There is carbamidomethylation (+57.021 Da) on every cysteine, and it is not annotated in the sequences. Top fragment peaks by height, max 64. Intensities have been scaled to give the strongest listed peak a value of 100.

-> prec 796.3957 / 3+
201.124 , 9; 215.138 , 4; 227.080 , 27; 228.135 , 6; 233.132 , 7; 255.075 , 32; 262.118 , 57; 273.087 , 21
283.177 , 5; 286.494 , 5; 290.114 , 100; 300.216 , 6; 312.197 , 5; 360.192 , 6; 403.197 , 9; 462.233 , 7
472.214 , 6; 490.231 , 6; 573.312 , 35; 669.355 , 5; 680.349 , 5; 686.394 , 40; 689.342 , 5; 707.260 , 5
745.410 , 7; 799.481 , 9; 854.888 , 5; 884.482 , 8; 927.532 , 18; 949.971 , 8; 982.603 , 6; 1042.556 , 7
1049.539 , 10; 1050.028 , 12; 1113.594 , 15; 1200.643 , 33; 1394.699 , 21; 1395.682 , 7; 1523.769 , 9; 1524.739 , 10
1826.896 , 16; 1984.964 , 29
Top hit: SW(+15.99)LSAGFVEGHSADQIIGNLNR, probability 0.75
Neutral mass: 2386.165 Da
Assigned peaks:
b2: 290.114
a2: 262.118
y6: 686.394
y5: 573.312
y11: 1200.643
y19: 1984.964
y13: 1394.699
y8: 927.532
y17: 1826.896
y10: 1113.594
b20²⁺: 1050.028
y20²⁺: 1049.539
y14: 1523.769
int(LS): 201.124
y7: 799.481
b3: 403.197
y9: 1042.556
a4: 462.233
b4: 490.231
int(NL): 228.135
b4-H2O: 472.214
y13-NH3²⁺: 689.342
y12²⁺: 669.355

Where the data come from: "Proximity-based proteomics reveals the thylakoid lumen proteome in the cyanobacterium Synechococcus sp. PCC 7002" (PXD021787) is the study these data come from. Species listed for the study: Synechococcus sp. and Picosynechococcus sp. PCC 7002. In vivo biotin-phenol/H2O2 labelling, bead-beating lysis in RIPA buffer, streptavidin bead enrichment, on-bead trypsin digestion, STAGE-tip desalting; nanoLC on BEH C18 with a 160 min gradient, Q Exactive HF-X top-12 DDA; MaxQuant LFQ. Experimental condition: strain: PCC 7002; material: cells; medium: A+ medium, 37 °C, continuous light; treatment: biotin-phenol 2.5 mM 30 min then H2O2 10 mM 1 min (APEX2 labelling); extract: streptavidin enrichment of biotinylated proteins, on-bead trypsin digest. Protease for the digest: trypsin. Run on Q Exactive HF-X. Processing: isotope clusters collapsed and converted to charge 1; other peaks left as measured.